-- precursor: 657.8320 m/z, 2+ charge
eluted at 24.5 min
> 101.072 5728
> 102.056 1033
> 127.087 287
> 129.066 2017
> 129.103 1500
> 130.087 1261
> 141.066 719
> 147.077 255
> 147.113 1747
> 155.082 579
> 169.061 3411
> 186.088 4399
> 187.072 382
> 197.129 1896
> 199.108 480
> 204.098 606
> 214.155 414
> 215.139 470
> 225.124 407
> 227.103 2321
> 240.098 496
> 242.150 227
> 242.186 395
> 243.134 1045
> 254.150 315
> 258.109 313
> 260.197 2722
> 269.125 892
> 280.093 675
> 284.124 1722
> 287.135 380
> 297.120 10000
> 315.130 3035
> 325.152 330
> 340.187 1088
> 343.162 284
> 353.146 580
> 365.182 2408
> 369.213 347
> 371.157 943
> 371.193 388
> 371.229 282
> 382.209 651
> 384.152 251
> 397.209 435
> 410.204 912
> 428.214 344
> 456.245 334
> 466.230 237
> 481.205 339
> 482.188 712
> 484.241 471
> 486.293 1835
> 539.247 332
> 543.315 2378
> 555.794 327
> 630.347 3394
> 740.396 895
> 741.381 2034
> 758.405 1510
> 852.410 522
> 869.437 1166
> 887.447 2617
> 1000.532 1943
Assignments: 147.113 = y1, 260.197 = y2, 486.293 = y4, 543.315 = y5, 630.347 = y6, 758.405 = y7, 887.447 = y8, 1000.532 = y9, 187.072 = b2, 315.130 = b3, 428.214 = b4, 129.103 = y1-H2O, 130.087 = y1-NH3, 242.186 = y2-H2O, 371.229 = y3-H2O, 740.396 = y7-H2O, 741.381 = y7-NH3, 371.193 = y7-NH3++, 869.437 = y8-H2O, 555.794 = y10-H2O++, 169.061 = b2-H2O, 297.120 = b3-H2O, 410.204 = b4-H2O, 539.247 = b5-H2O, 102.056 = a1, 287.135 = a3, 127.087 = internal GP-CO, 155.082 = internal GP, 186.088 = internal GQ, 199.108 = internal PE-CO, 214.155 = internal QL-CO, 215.139 = internal LE-CO, 225.124 = internal LE-H2O, 227.103 = internal PE, 240.098 = internal EQ-H2O, 242.150 = internal QL, 243.134 = internal LE, 258.109 = internal EQ, 284.124 = internal GPE, 340.187 = internal PEL, 371.157 = internal SGPE, 397.209 = internal GPEL, 101.072 = immonium Q
Peptide: EGQLEQSGPELK
Confidence: 99%
Runners-up: nothing close
Molecular formula: C55H91N15O22 | Calculated monoisotopic mass: 1313.6463 Da | Error: +2.4 ppm | Explained intensity: 82% | Cleavages seen: 9 of 11 | Organism: Equus caballus | Order not fixed by the main ion series: E1-G2, P9-E10

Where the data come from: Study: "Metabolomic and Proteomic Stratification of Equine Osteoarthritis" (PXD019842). The sample was sourced from Equus caballus. Sample details: material: synovial fluid; extract: native (no depletion). Proteins were proteolysed with trypsin. Instrument | Q Exactive.